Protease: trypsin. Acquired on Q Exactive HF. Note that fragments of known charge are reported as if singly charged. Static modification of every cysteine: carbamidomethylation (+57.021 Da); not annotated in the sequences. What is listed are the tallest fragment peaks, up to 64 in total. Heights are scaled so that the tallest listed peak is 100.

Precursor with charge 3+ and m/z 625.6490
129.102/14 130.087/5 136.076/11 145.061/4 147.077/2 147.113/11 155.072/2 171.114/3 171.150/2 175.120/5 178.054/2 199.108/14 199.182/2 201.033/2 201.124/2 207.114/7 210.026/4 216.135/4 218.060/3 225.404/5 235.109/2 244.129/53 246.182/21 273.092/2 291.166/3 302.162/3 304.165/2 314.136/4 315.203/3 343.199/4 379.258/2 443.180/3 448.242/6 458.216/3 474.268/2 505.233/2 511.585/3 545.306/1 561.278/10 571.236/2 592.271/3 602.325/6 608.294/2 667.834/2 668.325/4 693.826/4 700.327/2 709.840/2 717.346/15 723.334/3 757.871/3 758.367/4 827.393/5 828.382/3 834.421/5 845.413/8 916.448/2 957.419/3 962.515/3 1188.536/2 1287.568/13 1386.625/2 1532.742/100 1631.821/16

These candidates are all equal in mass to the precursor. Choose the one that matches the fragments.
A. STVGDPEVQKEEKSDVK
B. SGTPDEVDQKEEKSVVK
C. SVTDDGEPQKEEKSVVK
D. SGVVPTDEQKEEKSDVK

Choose D, SGVVPTDEQKEEKSDVK. How many b and y ions match? 6 for A, 3 for B, 2 for C and 12 for D.

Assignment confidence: 99%
Peak annotations: {"1532.74": "y13", "244.13": "b3", "246.18": "y2", "1631.82": "y14", "199.11": "internal PT", "129.10": "y1-H2O", "147.11": "y1", "448.24": "y4", "130.09": "y1-NH3", "834.42": "y7", "314.14": "internal PTD", "758.37": "y13-NH3^2", "145.06": "b2", "343.20": "b4", "216.14": "a3", "962.52": "y8", "443.18": "internal PTDE", "315.20": "a4", "171.11": "internal PT-CO", "757.87": "b14^2", "667.83": "y11^2", "571.24": "internal PTDEQ", "709.84": "y12-NH3^2"}